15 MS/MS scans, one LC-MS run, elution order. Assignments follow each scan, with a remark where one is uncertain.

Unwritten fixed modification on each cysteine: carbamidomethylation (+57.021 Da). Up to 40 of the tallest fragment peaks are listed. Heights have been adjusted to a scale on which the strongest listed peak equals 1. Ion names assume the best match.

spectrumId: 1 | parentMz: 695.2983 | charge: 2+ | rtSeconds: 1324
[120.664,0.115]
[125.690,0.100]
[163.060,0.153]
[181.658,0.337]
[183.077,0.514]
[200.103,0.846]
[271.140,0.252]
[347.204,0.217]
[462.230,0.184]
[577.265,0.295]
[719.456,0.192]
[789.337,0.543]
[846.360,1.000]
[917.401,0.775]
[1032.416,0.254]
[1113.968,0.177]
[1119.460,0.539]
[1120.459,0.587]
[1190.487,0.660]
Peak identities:
183.077 → b2-NH3
200.103 → b2
271.140 → b3
347.204 → y3
462.230 → y4
577.265 → y5
789.337 → y7
846.360 → y8
917.401 → y9
1032.416 → y10
1119.460 → y11
1120.459 → y11 13C
1190.487 → y12
Proposed peptide: AQASDAGPDDDTAR [99%]

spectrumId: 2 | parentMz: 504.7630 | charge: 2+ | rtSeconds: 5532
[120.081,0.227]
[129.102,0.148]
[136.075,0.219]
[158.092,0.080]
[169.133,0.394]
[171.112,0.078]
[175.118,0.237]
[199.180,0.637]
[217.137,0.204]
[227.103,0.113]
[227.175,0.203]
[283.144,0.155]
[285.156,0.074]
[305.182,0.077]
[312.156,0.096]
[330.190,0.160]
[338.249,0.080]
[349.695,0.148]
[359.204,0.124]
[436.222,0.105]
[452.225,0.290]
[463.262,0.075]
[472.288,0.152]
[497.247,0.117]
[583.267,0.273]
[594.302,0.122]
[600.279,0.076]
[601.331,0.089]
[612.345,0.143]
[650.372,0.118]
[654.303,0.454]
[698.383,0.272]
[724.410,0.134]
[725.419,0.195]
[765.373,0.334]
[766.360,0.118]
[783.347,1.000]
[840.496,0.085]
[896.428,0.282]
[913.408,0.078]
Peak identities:
120.081 → immonium F
136.075 → immonium Y
158.092 → y1-NH3
175.118 → y1
283.144 → a2
349.695 → y6²⁺
359.204 → y3
472.288 → y4
601.331 → y5
698.383 → y6
Proposed peptide: FYPEIPSR [99%]

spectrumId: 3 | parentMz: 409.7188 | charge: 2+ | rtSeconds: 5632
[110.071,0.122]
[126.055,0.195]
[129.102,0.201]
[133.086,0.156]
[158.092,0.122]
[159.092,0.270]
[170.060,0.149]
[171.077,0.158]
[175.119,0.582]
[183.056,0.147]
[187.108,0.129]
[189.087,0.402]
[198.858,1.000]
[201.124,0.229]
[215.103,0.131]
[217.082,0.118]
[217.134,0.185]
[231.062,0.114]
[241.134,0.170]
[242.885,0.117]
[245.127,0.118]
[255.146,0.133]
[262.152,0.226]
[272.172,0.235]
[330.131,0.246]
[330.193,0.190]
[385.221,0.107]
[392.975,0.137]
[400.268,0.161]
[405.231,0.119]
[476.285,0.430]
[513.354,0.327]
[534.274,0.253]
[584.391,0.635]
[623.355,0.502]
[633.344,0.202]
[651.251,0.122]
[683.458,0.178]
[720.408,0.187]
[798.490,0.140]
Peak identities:
158.092 → y1-NH3
175.119 → y1
385.221 → b3
Proposed peptide: RLDAGMR [85%]
Probable second peptide in the scan: SEVDDVALKPR (3+, m/z 410.22): b2 217.082, y2 272.172, y3 400.268, y4 513.354, y5 584.391, y6 683.458

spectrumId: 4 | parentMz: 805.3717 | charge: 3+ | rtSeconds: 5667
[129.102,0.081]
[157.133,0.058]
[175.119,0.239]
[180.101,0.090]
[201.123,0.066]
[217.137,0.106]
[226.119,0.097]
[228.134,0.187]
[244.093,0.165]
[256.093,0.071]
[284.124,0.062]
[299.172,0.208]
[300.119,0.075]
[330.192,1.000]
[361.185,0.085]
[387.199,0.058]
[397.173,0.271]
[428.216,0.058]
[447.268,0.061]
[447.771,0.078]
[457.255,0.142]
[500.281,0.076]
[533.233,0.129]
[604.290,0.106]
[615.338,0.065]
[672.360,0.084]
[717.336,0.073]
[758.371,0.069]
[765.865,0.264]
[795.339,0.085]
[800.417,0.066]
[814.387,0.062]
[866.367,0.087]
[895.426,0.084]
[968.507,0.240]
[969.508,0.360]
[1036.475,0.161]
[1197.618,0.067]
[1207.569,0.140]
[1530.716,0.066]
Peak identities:
175.119 → y1
217.137 → a2
226.119 → internal GAP
244.093 → internal DGA
300.119 → internal PSD
387.199 → y3
397.173 → internal PPSD
500.281 → y4
604.290 → y10²⁺
717.336 → y12²⁺
758.371 → y6
765.865 → y13²⁺
866.367 → b9-H2O
895.426 → y7
1207.569 → y10
1530.716 → y13
Proposed peptide: MIDGAPPSDPPEPSQHEELPDR [90%]
Probable second peptide in the scan: INAIEVPAGAGPELEK (2+, m/z 804.44): b2 228.134, b3 299.172, y5 615.338, y6 672.360, y8 800.417, y10 968.507

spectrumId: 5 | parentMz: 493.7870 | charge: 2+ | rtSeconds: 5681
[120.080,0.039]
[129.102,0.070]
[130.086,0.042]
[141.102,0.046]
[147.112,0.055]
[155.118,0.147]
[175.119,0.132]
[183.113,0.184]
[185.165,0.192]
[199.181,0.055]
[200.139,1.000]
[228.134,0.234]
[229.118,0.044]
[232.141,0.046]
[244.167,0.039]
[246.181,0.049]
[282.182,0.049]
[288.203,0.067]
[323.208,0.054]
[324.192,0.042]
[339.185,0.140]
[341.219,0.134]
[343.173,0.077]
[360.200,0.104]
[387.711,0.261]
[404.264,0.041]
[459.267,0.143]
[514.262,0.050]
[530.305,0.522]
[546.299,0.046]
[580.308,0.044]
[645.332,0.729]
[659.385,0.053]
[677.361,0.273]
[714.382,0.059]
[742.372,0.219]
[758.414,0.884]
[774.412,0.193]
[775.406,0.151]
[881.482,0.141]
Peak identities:
175.119 → y1
185.165 → a2
288.203 → y2
339.185 → y5²⁺
387.711 → y6²⁺
580.308 → y4
677.361 → y5
774.412 → y6
Proposed peptide: VLPPYEIR [99%]
Probable second peptide in the scan: NLLDAVQGR (2+, m/z 493.28): b2 228.134, y2 232.141, b3 341.219, y3 360.200, y4 459.267, y5 530.305, y6 645.332, y7 758.414

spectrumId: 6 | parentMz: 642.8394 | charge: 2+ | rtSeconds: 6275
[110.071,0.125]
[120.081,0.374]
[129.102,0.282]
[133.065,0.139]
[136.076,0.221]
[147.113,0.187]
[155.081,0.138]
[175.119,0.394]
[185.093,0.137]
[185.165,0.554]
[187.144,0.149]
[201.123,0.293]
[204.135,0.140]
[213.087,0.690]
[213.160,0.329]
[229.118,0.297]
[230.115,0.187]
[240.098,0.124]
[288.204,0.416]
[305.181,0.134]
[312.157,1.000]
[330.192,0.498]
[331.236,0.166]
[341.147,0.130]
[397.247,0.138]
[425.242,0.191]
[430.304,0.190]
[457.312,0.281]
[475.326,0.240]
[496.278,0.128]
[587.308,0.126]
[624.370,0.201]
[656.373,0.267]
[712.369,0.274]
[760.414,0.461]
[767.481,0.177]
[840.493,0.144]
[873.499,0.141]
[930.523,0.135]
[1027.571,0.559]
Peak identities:
175.119 → y1
230.115 → a2
240.098 → b2-H2O
288.204 → y2
760.414 → y7
873.499 → y8
930.523 → y9
1027.571 → y10
Proposed peptide: QEPGLSWAAGLR [99%]

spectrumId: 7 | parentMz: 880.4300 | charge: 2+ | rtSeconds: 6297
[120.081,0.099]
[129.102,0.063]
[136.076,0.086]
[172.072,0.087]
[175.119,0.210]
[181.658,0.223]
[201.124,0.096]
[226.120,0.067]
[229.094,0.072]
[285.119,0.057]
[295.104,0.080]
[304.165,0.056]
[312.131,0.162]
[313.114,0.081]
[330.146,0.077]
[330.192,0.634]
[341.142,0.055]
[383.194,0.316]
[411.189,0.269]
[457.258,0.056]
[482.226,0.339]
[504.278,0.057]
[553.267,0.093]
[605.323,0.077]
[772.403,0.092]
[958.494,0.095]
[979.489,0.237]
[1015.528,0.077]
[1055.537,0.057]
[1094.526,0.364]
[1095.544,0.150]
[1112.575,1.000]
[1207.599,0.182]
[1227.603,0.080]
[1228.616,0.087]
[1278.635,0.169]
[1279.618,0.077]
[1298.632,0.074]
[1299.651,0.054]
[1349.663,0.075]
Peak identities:
175.119 → y1
304.165 → y2
383.194 → a4
411.189 → b4
482.226 → b5
504.278 → y4
553.267 → b6
605.323 → y5
979.489 → y8
1094.526 → y9
1207.599 → y10
1278.635 → y11
1349.663 → y12
Proposed peptide: [-17.0265]-QADIAALDCTLTTVER [99%]

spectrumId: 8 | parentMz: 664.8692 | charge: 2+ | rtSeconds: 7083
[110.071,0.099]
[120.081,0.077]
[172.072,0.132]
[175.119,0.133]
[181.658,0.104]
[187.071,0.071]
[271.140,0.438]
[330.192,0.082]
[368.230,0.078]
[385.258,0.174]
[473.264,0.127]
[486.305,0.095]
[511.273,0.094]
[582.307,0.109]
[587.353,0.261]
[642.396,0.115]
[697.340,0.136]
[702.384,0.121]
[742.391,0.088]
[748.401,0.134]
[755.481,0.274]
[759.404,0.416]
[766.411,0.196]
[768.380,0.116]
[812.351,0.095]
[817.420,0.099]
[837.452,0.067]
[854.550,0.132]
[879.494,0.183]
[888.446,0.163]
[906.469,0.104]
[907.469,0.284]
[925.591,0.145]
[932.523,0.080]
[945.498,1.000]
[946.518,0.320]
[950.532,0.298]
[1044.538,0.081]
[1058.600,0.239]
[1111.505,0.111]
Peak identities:
172.072 → b2
271.140 → b3
473.264 → y8²⁺
742.391 → internal PYLRPD
1058.600 → y9
Proposed peptide: NGVLPYLRPDGK [55%]; alternatively SLRRGVFHNSR [10%]
Probable second peptide in the scan: LDTVHTVIAVGEGDTTPLR (3+, m/z 665.36): y1 175.119, y3 385.258, y4 486.305, y5 587.353, y6 702.384, y7 759.404, b7 766.411, b8 879.494, y8 888.446, b9 950.532, y10 1044.538

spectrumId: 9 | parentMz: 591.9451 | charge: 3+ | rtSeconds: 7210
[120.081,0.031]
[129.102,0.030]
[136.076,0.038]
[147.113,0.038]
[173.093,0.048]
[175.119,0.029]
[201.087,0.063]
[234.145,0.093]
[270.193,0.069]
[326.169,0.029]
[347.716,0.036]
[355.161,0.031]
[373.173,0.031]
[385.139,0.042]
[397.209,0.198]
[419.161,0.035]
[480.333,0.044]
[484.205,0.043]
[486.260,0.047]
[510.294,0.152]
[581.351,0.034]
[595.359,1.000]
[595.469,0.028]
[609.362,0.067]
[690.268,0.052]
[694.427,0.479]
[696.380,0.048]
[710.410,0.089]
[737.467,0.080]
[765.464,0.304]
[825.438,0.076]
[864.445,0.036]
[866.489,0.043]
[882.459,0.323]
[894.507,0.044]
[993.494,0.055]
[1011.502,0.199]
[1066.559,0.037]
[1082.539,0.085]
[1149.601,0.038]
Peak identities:
175.119 → y1
419.161 → b7²⁺
581.351 → y5
690.268 → b6
696.380 → y6
866.489 → y8
1066.559 → y10-H2O
Proposed peptide: RTSDDDM[+15.9949]AGLDLGHVR [90%]
Probable second peptide in the scan: RIPLDVAEGDTVIYSK (3+, m/z 592.66): y1 147.113, y2 234.145, b2 270.193, y3 397.209, b4 480.333, y4 510.294, b5 595.359, y5 609.362, b6 694.427, y6 710.410, b7 765.464, y7 825.438, y8 882.459, b8 894.507, y9 1011.502, y10 1082.539

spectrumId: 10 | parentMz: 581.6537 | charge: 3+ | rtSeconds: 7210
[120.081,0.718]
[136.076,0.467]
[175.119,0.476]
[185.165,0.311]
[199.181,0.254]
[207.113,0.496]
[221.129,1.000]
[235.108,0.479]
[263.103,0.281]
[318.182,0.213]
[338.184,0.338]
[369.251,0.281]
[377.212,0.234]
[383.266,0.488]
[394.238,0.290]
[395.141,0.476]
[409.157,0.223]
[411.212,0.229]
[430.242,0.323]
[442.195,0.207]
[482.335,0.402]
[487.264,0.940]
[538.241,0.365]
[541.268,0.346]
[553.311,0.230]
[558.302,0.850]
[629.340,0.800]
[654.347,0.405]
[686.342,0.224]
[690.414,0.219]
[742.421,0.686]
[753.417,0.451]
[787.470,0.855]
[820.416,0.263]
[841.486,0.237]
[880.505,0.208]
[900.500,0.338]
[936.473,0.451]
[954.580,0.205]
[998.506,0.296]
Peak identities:
120.081 → immonium F
175.119 → y1
207.113 → y4-NH3²⁺
221.129 → a2
318.182 → a3
383.266 → internal AVLV
430.242 → y4
442.195 → internal PGDTA
487.264 → y5
541.268 → y6-NH3
558.302 → y6
629.340 → y7
742.421 → y8
841.486 → y9
954.580 → y10
Proposed peptide: TFPGDTAVLVLAAGPGTR [90%]

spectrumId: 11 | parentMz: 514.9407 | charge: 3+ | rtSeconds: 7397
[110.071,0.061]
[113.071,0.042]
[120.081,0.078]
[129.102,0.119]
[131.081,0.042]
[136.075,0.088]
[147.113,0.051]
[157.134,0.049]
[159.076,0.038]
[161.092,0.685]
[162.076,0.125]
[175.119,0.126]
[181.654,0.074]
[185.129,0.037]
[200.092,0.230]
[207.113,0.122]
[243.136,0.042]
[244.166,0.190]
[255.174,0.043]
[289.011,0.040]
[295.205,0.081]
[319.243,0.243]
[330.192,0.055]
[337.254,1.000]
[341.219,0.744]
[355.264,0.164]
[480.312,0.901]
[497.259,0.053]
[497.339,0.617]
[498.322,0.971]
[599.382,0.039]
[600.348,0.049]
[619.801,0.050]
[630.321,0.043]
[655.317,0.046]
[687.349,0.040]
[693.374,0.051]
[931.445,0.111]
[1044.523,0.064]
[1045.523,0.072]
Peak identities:
110.071 → immonium H
120.081 → immonium F
129.102 → y1-H2O
131.081 → a2
136.075 → immonium Y
147.113 → y1
159.076 → b2
244.166 → y2
341.219 → y3
Proposed peptide: GTGGNHAFYLAIPPK [90%]

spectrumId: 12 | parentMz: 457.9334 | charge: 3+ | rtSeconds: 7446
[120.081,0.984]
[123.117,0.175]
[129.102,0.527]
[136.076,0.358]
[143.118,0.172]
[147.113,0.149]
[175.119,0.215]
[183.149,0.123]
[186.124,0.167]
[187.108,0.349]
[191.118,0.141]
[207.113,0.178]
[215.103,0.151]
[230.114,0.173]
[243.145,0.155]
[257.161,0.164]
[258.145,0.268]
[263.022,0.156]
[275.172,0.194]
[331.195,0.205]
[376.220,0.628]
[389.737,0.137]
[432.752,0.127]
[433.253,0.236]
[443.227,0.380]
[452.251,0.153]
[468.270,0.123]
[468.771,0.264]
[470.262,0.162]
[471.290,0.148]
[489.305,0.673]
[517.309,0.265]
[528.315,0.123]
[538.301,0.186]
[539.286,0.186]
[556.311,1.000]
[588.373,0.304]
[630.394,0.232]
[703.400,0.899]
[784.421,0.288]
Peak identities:
129.102 → y1-H2O
147.113 → y1
187.108 → internal DV-CO
215.103 → internal DV
230.114 → internal TQ
243.145 → b2
257.161 → y2-H2O
258.145 → y2-NH3
275.172 → y2
376.220 → y3
443.227 → b4
471.290 → y4-H2O
489.305 → y4
528.315 → a5
538.301 → b5-H2O
539.286 → b5-NH3
556.311 → b5
588.373 → y5
703.400 → y6
784.421 → b7
Proposed peptide: NKAELIDVLTQK [99%]

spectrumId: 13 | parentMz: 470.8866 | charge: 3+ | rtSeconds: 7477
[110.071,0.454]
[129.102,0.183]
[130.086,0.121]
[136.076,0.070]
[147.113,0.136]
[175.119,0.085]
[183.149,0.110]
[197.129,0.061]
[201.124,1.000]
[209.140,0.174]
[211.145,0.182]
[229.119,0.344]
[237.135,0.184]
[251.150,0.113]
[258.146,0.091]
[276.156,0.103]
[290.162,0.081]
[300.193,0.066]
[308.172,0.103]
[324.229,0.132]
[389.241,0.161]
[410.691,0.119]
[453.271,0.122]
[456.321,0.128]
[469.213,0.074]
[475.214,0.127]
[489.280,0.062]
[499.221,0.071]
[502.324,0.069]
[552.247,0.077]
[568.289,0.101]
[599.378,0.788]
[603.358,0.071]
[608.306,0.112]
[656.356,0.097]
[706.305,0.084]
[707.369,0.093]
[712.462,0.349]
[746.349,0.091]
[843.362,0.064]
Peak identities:
110.071 → immonium H
129.102 → y1-H2O
130.086 → y1-NH3
136.076 → immonium Y
147.113 → y1
209.140 → a2
237.135 → b2
258.146 → y2-H2O
276.156 → y2
290.162 → b3-H2O
308.172 → b3
410.691 → b7²⁺
475.214 → b8²⁺
552.247 → y8²⁺
568.289 → b5
706.305 → y5
843.362 → y6
Proposed peptide: HVAPYHDEWEK [99%]
Probable second peptide in the scan: IHLDEVVM[+15.9949]PVLK (3+, m/z 470.27): b2 251.150, y4 456.321, y5 603.358, b5 608.306, b6 707.369

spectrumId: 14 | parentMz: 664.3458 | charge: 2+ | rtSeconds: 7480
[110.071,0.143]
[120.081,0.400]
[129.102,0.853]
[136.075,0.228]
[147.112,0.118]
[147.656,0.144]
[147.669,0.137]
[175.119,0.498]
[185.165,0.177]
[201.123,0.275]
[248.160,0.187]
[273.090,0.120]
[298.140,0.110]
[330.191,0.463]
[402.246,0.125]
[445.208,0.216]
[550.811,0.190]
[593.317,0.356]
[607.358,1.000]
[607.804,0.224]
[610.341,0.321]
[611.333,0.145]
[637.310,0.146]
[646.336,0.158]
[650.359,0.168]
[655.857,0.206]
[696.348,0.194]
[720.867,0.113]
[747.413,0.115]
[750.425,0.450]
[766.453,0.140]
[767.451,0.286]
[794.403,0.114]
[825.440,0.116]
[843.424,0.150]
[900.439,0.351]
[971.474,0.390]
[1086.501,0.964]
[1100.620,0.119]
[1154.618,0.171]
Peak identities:
120.081 → immonium F
136.075 → immonium Y
175.119 → y1
607.804 → y10²⁺
696.348 → y5
843.424 → y6
900.439 → y7
971.474 → y8
1086.501 → y9
Proposed peptide: LKDAGFYWATR [99%]

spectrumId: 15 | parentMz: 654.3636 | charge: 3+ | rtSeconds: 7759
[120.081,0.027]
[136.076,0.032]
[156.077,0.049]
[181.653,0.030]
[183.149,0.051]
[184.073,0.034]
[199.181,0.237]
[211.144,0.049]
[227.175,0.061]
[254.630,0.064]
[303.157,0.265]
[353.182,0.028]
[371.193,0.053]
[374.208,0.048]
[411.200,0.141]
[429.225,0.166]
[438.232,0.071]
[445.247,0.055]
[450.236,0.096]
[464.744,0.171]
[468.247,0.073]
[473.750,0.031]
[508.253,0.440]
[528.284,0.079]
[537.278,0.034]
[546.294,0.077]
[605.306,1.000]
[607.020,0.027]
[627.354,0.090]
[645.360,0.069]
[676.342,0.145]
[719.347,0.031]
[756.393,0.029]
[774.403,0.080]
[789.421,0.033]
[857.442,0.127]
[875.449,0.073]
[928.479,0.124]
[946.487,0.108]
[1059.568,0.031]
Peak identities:
136.076 → immonium Y
156.077 → y1
183.149 → internal IP-CO
199.181 → a2
211.144 → internal IP
227.175 → b2
254.630 → y5²⁺
303.157 → y6²⁺
353.182 → internal PPSA
374.208 → internal PLY
411.200 → y4
445.247 → internal PLYA
450.236 → internal PPPSA
508.253 → y5
546.294 → internal PLYAT
605.306 → y6
645.360 → internal PLYATV
676.342 → y7
789.421 → y8
Proposed peptide: LIPLYATVETALAPPPSAH [90%]

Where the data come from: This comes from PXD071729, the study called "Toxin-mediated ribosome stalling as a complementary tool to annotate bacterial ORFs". Organism: Mycobacterium tuberculosis H37Rv. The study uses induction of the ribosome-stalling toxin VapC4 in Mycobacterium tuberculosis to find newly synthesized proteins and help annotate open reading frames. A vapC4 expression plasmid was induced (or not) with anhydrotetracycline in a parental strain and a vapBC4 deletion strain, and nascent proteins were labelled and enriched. Peptides were produced with trypsin as the protease. The experiment used Orbitrap Eclipse as its mass spectrometer.